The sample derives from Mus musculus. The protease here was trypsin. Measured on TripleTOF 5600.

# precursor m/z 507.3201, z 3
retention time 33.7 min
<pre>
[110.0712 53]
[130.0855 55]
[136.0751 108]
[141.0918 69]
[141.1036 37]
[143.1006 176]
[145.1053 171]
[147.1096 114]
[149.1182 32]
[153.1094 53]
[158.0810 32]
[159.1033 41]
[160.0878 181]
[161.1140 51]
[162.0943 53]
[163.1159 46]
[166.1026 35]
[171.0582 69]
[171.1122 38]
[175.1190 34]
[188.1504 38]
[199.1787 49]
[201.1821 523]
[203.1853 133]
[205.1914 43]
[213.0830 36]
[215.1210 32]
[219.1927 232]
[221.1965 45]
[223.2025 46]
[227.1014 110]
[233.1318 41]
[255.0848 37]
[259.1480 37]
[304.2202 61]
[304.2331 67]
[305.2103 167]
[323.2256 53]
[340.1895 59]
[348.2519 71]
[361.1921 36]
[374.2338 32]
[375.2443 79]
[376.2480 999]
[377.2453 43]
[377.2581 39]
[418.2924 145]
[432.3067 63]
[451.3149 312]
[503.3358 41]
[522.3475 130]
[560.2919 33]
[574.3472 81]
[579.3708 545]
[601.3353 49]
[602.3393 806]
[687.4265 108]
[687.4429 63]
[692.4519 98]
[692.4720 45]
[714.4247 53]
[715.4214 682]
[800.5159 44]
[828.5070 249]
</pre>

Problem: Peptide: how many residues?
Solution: Length: 9 residues.

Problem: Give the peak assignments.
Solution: LG internal = 171.11; PE internal = 227.10; intact tag = 305.21; a1 = 348.25; b1 = 376.25; y1 = 451.31; y2 = 522.35; a3 = 574.35; y3 = 579.37; b3 = 602.34; a4 = 687.43; y4 = 692.45; b4 = 715.42; a5 = 800.52; b5 = 828.51

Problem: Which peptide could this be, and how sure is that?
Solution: [+304.2054]-APELLLGAK[+304.2054] [0.99]

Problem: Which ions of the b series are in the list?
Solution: b1, b3, b4 and b5.